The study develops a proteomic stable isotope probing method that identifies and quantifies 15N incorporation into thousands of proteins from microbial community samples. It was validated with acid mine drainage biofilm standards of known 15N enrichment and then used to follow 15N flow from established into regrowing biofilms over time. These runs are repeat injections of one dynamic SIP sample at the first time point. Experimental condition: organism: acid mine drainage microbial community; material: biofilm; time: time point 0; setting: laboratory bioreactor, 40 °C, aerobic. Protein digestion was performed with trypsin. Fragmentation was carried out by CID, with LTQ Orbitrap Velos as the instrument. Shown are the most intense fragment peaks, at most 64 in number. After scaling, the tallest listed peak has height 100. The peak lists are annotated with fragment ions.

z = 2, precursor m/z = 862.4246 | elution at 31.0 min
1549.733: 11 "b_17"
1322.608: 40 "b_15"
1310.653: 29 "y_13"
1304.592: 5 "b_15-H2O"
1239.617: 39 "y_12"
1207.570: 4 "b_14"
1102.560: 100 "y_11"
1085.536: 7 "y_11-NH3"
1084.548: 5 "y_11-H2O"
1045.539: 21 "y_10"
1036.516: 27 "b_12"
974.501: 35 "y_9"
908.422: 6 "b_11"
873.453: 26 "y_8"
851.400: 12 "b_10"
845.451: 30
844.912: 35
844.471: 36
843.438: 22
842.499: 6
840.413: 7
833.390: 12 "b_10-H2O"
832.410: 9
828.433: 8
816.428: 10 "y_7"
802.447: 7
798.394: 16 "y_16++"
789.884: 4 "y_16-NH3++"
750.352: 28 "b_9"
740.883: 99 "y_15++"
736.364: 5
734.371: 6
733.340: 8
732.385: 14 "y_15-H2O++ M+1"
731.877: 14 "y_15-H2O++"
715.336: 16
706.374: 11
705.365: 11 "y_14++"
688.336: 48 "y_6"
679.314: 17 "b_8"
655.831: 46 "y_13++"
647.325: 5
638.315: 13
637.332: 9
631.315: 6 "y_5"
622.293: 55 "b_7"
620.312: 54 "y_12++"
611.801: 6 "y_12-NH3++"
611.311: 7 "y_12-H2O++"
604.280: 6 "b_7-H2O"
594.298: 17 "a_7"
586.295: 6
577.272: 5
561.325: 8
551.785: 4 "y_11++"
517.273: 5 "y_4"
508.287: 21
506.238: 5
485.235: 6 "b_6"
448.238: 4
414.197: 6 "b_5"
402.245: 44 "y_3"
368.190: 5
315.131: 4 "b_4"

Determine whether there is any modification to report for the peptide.
No, nothing to report.

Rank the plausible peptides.
GADAVAHGATGKGNDQVR [0.99]